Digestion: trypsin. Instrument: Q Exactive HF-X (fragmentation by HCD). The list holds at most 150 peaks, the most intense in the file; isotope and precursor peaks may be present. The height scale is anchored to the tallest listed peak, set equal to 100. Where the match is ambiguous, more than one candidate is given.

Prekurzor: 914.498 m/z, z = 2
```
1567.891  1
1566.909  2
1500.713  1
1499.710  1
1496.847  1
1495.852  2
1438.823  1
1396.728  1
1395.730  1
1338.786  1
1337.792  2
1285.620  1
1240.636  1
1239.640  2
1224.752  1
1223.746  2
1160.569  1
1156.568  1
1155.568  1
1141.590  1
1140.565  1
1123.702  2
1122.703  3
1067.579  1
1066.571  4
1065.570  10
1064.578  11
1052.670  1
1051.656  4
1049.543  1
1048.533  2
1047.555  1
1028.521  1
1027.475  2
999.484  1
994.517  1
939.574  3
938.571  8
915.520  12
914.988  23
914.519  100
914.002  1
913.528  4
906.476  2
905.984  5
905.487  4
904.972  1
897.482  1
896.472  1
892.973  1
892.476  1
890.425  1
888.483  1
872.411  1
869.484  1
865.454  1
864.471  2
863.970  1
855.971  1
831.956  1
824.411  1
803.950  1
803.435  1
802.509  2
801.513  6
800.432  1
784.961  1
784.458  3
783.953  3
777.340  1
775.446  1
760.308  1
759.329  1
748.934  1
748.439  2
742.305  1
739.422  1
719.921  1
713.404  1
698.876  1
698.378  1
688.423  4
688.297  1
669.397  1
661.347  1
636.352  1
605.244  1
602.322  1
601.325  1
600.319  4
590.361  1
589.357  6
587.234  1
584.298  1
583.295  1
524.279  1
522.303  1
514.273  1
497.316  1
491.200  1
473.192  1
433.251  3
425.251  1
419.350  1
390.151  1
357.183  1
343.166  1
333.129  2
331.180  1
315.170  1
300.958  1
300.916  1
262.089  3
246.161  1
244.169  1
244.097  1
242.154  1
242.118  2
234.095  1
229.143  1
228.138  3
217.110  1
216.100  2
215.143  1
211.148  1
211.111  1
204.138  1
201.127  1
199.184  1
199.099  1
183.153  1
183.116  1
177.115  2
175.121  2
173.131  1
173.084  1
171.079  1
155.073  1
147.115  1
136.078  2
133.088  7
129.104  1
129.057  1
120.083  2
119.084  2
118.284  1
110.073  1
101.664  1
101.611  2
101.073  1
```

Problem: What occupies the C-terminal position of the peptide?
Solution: The residue is phenylalanine (F).

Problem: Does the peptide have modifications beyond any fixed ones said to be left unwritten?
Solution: Yes. Mods: carbamidomethylation on C2.

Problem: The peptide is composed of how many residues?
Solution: The peptide has 17 residues.

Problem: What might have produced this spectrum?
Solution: TC[Carbamidomethyl]AGTNTALHLVRPLGF 99%

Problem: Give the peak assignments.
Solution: y4 = 433.251, y5 = 589.357, y6 = 688.423, y7 = 801.513, y8 = 938.571, y9 = 1051.656, y10 = 1122.703, y11 = 1223.746, y12 = 1337.792, y12²⁺ = 669.397, y13 = 1438.823, y13²⁺ = 719.921, y14 = 1495.852, y14²⁺ = 748.439, y15 = 1566.909, y15²⁺ = 783.953, y16²⁺ = 863.970, b2 = 262.089, b3 = 333.129, b4 = 390.151, b5 = 491.200, b6 = 605.244, b8 = 777.340, b9 = 890.425, b10 = 1027.475, b11 = 1140.565, b12 = 1239.640, b13 = 1395.730, b13²⁺ = 698.378, b15²⁺ = 803.435, b16²⁺ = 831.956, y14-H2O²⁺ = 739.422, y15-NH3²⁺ = 775.446, b5-H2O = 473.192, b6-H2O = 587.234, b8-H2O = 759.329, b8-NH3 = 760.308, b9-H2O = 872.411, a2 = 234.095, a10 = 999.484, parent-H2O²⁺ = 905.487, imm. H = 110.073, imm. F = 120.083, y5 iso1 = 590.361, b13²⁺ iso1 = 698.876, y14²⁺ iso1 = 748.934, y15²⁺ iso1 = 784.458, y15²⁺ iso2 = 784.961, y7 iso1 = 802.509, y16²⁺ iso1 = 864.471, parent-H2O²⁺ iso1 = 905.984, y8 iso1 = 939.574, y10 iso1 = 1123.702, y11 iso1 = 1224.752, b12 iso1 = 1240.636, y12 iso1 = 1338.786, b13 iso1 = 1396.728, y14 iso1 = 1496.847

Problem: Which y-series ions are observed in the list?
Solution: y4, y5, y6, y7, y8, y9, y10, y11, y12, y13, y14, y15 and y16.

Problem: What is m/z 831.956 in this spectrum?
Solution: The peak at m/z 831.956 is b16²⁺: the first 16 residues (TCAGTNTALHLVRPLG), charge 2+.

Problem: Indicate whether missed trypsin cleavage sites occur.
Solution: None.